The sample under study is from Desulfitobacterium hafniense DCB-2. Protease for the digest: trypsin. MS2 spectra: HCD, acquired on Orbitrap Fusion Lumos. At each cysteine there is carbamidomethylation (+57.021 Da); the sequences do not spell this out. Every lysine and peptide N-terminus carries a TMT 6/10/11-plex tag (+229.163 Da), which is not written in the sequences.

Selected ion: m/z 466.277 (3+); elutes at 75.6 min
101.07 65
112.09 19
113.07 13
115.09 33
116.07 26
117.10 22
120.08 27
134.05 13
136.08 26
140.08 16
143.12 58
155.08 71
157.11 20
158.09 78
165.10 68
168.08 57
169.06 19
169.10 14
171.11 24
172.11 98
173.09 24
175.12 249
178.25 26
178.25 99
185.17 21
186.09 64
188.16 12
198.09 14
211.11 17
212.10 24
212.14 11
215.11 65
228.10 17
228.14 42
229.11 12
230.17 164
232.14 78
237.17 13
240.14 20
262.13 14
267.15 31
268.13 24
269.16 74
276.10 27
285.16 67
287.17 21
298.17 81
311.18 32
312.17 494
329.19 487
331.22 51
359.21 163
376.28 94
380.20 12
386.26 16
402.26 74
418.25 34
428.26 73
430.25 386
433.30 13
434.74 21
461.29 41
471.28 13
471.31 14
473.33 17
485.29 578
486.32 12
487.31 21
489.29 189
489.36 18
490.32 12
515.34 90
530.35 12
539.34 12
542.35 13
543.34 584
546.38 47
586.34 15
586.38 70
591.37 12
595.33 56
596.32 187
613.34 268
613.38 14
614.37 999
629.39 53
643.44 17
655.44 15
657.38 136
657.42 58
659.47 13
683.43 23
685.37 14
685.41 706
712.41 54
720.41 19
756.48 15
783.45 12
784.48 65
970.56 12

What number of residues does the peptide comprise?
Residues: 12.

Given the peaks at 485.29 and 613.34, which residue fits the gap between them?
Delta = 128.05; match: glutamine (Q) (residue mass 128.06).

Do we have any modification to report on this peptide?
No, none.

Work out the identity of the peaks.
mz,ion
175.12,y1 +R
232.14,y2 +G
329.19,y3 +P
165.10,y3++
428.26,y4 +V
485.29,y5 +G
613.34,y6 +Q
712.41,y7 +V
783.45,y8 +A
359.21,b1 +E
430.25,b2 +A
543.34,b3 +L
614.37,b4 +A
685.41,b5 +A
784.48,b6 +V
157.11,y1-H2O
158.09,y1-NH3
215.11,y2-NH3
311.18,y3-H2O
312.17,y3-NH3
596.32,y6-NH3
331.22,a1
402.26,a2
515.34,a3
586.38,a4
657.42,a5
756.48,a6
143.12,internal AV-CO
155.08,internal PG
171.11,internal AV
186.09,internal QG
228.14,internal VQ
285.16,internal VQG
101.07,immonium Q
112.09,immonium R-NH3
230.17,intact tag

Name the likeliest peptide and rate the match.
EALAAVQGVPGR
Match confidence: high

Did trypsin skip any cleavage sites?
The peptide contains none.

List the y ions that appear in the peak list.
y1, y2, y3, y4, y5, y6, y7 and y8.